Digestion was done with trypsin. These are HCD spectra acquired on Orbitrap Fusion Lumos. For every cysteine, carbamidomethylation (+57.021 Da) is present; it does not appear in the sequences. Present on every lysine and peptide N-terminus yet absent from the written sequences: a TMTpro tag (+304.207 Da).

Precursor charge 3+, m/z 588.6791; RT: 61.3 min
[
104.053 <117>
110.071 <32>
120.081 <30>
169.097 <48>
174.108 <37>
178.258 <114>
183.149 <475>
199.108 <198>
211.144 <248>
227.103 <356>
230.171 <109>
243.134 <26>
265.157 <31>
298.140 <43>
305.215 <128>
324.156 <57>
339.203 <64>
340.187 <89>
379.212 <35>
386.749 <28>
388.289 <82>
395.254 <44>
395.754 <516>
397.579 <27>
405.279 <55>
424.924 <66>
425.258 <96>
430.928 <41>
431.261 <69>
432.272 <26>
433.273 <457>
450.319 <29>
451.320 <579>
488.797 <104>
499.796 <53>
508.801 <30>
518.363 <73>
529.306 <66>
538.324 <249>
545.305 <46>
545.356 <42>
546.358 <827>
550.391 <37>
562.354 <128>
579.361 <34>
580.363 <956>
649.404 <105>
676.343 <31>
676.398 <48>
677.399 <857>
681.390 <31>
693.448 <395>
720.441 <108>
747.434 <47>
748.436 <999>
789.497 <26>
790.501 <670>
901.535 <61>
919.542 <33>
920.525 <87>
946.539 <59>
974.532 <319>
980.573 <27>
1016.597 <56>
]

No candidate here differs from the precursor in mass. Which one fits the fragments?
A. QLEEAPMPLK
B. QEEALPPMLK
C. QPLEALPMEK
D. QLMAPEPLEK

The answer is QLMAPEPLEK, option D.

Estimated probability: 99%
Fragment assignments:
y_1	451.320
y_2	580.363
y_3	693.448
y_4	790.501
y_4++	395.754
y_5	919.542
y_6	1016.597
y_6++	508.801
b_1	433.273
b_2	546.358
b_3	677.399
b_4	748.436
b_6	974.532
y_2-H2O	562.354
y_4-H2O++	386.749
y_5-H2O	901.535
y_6-H2O++	499.796
a_1	405.279
a_2	518.363
a_3	649.404
a_4	720.441
a_6	946.539
AP internal	169.097
PL-CO internal	183.149
PE-CO internal	199.108
PL internal	211.144
PE internal	227.103
LE internal	243.134
APE internal	298.140
PEP internal	324.156
EPL internal	340.187
immonium M	104.053
cleaved tag	305.215